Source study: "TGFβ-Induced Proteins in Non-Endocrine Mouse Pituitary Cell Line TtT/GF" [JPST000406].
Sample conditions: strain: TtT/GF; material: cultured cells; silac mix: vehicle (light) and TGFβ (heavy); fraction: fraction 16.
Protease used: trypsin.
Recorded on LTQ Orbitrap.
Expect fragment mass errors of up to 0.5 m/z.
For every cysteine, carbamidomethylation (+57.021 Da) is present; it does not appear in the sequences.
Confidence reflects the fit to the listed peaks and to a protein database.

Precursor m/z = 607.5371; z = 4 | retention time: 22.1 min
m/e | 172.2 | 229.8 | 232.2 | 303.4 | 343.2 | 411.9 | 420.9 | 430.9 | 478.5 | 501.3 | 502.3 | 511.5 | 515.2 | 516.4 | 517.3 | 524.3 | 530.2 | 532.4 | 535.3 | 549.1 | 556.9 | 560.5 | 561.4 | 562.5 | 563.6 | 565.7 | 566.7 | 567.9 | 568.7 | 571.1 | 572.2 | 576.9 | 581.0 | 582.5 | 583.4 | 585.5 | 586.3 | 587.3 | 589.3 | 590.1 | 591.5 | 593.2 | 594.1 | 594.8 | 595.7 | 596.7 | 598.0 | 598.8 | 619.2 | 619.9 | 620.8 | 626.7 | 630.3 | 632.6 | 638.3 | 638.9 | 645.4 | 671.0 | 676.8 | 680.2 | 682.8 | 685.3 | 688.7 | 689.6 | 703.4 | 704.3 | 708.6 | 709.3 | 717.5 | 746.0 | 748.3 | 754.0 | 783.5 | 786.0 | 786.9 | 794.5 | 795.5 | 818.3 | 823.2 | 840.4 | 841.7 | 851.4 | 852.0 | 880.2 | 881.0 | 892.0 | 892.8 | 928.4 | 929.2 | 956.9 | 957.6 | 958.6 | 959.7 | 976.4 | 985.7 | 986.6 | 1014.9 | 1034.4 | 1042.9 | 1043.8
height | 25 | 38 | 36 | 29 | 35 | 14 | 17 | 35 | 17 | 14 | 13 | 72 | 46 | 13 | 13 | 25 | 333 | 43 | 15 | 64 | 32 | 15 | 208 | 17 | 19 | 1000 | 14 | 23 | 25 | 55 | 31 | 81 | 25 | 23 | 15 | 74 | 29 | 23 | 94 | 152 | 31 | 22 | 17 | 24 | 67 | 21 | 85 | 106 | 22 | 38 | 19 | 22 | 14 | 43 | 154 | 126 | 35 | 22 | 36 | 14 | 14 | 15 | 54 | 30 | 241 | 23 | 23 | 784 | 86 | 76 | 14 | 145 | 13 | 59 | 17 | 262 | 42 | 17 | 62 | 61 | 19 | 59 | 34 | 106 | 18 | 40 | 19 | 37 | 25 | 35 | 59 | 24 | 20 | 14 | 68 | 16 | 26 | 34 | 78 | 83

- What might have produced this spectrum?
    APK(+6)PDGPGGGPGGSHMGGNYGDDR(+6)R(+6) 0.99

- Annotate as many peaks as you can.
  343.2 y2, 515.2 b5, 530.2 y15^3, 576.9 y10^2, 638.3 b15^2, 709.3 y22^3 or b8-NH3, 717.5 y13^2, 746.0 y14^2, 754.0 y23^3, 794.5 y15^2, 840.4 b10, 851.4 y17^2, 880.2 y18^2, 956.9 y20^2